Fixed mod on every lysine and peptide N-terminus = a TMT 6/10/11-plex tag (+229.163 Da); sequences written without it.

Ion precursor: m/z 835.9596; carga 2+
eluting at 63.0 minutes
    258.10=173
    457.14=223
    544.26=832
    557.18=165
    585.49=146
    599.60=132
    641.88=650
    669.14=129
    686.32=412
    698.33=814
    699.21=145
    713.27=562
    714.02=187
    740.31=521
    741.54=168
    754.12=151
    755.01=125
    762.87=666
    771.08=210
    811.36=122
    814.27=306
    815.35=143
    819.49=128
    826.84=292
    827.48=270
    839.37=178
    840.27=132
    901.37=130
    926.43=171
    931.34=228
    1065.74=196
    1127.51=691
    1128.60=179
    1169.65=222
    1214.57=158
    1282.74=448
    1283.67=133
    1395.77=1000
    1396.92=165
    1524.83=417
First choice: NLSPVVSNELLEQ
Match confidence: 0.99
Mods: only the fixed ones
Precursor mass error: -2.6 ppm
Matched intensity: 51%
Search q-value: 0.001
Source protein: Paraspeckle component 1 (PSPC1, Q8WXF1)
Specificity: one end was not made by the enzyme
Order not shown by the fragments: N1-L2, P4-V5, N8-E9
Annotation: 1395.77 (b11); 544.26 (b3); 1127.51 (y10); 740.31 (b5); 1282.74 (b10); 1524.83 (b12); 826.84 (parent-H2O^2+); 931.34 (y8); 457.14 (b2); 1169.65 (b9); 1128.60 (y10 isotope); 839.37 (b6); 258.10 (y2-H2O); 926.43 (b7); 1396.92 (b11 isotope); 1214.57 (y11); 1283.67 (b10 isotope); 811.36 (a6)

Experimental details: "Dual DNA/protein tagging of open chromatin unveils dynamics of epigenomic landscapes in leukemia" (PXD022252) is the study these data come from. Organism(s): Homo sapiens. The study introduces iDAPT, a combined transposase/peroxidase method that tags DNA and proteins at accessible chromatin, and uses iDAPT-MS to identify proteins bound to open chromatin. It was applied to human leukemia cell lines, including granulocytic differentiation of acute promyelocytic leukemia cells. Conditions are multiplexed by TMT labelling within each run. Sample details: material: nuclear lysate; extract: streptavidin enrichment of biotin-tagged chromatin proteins. Proteolysis was carried out with trypsin. The instrument in this experiment was LTQ Orbitrap; ions were fragmented by CID. Fragment tolerance: 0.5 m/z.